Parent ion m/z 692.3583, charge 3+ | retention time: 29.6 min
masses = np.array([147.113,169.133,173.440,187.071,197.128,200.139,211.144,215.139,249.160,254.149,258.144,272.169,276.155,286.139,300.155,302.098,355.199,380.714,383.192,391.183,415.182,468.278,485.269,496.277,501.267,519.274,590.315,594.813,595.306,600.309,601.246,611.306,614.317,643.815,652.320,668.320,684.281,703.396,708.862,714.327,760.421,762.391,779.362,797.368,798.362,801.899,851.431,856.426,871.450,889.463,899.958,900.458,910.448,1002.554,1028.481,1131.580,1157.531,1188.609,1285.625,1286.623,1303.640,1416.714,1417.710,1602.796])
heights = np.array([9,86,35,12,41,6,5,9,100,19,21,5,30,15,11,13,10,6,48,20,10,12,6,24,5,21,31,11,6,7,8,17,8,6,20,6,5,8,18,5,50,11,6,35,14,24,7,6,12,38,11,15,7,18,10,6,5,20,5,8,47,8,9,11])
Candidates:
- YIPVGEIN[Deamidated]GEIEGLAKDEK (99%)
Mods: deamidation on N8 | Chemical formula: C92H147N21O33 | Calculated mass: 2074.0470 Da | Precursor error: +2.9 ppm | Backbone bonds with an ion: 16 of 18 | Protein match: Coenzyme A disulfide reductase (CoA-disulfide reductase) (CoADR) (CD630_17970, Q187A7) | Residues: 481-499 | Observed mass: 2074.053 Da
Annotated peaks: 147.11 y1, 276.16 y2, 391.18 y3, 519.27 y4, 590.32 y5, 703.40 y6, 760.42 y7, 380.71 y7(2+), 889.46 y8, 1002.55 y9, 1131.58 y10, 1188.61 y11, 594.81 y11(2+), 1303.64 y12, 652.32 y12(2+), 1416.71 y13, 708.86 y13(2+), 1602.80 y15, 801.90 y15(2+), 851.43 y16(2+), 899.96 y17(2+), 600.31 y17(3+), 900.46 b17(2+), 258.14 y2-18, 501.27 y4-18, 871.45 y8-18, 1285.63 y12-18, 1286.62 y12-17, 643.82 y12-17(2+), 249.16 a2, 169.13 int PV-28, 187.07 int GE, 197.13 int PV, 200.14 int AK, 211.14 int IP, 254.15 int PVG, 286.14 int VGE, 300.16 int GEI, 302.10 int N[Deamidated]GE, 383.19 int PVGE, 415.18 int GEIN[Deamidated], 496.28 int PVGEI, 611.31 int PVGEIN[Deamidated], 1417.71 y13 M+1

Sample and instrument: Derived from Clostridioides difficile 630. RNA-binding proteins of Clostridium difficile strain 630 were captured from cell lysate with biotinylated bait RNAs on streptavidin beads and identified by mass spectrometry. Experimental condition: strain: 630; material: cell lysate; extract: RNA-bait pull-down eluate (streptavidin beads). Enzyme used for proteolysis: trypsin. How were the spectra acquired? On Orbitrap Fusion, using HCD.